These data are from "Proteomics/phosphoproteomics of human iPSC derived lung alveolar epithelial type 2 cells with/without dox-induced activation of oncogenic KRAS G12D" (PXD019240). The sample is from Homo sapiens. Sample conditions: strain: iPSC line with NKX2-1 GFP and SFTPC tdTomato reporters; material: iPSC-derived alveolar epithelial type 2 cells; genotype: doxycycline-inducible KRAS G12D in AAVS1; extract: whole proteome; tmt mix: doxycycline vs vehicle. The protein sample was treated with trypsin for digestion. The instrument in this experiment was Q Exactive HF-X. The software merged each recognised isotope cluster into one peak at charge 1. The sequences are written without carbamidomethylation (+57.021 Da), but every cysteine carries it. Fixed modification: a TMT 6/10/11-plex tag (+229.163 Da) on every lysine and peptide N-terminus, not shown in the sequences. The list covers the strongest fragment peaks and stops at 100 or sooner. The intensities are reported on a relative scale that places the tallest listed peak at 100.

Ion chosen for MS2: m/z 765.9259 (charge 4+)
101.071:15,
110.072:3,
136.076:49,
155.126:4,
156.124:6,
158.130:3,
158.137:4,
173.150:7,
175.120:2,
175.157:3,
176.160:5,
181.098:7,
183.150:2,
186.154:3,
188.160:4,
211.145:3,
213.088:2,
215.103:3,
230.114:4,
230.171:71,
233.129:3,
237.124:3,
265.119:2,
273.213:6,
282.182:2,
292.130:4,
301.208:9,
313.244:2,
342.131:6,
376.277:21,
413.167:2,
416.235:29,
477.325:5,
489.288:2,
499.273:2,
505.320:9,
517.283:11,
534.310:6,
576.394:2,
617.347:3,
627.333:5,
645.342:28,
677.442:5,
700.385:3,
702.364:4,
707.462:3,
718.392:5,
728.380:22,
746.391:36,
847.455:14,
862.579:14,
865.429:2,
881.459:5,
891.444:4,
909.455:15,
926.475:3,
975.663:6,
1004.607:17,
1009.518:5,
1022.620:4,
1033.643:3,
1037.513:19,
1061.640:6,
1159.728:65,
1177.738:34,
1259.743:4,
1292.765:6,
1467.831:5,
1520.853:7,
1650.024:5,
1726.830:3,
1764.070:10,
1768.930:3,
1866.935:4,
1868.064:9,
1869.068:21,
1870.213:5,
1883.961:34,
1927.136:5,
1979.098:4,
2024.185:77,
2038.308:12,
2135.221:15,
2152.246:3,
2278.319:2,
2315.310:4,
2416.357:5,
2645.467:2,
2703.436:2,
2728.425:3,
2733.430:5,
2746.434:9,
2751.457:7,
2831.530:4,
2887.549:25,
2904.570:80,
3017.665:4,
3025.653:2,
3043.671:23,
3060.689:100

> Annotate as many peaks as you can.
immonium Q (101.071) | immonium Y (136.076) | TQ internal (230.114) | intact tag (230.171) | TY-CO internal (237.124) | TY internal (265.119) | a1 (273.213) | YQ internal (292.130) | b1 (301.208) | y1 (376.277) | b2 (416.235) | a3 (489.288) | b3-H2O (499.273) | y2 (505.320) | b3 (517.283) | a4 (617.347) | b4-H2O (627.333) | b4 (645.342) | a5 (718.392) | b5-H2O (728.380) | b5 (746.391) | PYNKD internal (847.455) | y3 (862.579) | a6 (881.459) | b6-H2O (891.444) | b6 (909.455) | y4 (975.663) | a7 (1009.518) | b7 (1037.513) | y5-H2O (1159.728) | y5 (1177.738) | y6 (1292.765) | y7 (1650.024) | y8 (1764.070) | b11 (1768.930) | b12-NH3 (1866.935) | b12 (1883.961) | y9 (1927.136) | y10 (2024.185) | y11-NH3 (2135.221) | y11 (2152.246) | y12 (2315.310) | y13 (2416.357) | y15 (2645.467) | precursor (3060.689)

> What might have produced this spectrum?
ADTQTYQPYNKDW[Oxidation]IKEK (prob. 0.90)

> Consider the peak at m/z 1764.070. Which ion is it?
m/z 1764.070 = y8; the last 8 residues (NKDWIKEK), charge 1+.

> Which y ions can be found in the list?
y1, y2, y3, y4, y5, y6, y7, y8, y9, y10, y11, y12, y13 and y15.

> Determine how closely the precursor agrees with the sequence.
With a calculated m/z of 765.9258, the error comes to +0.2 ppm.

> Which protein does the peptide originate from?
Enhancer of rudimentary homolog (ERH, P84090), residues 74 to 90.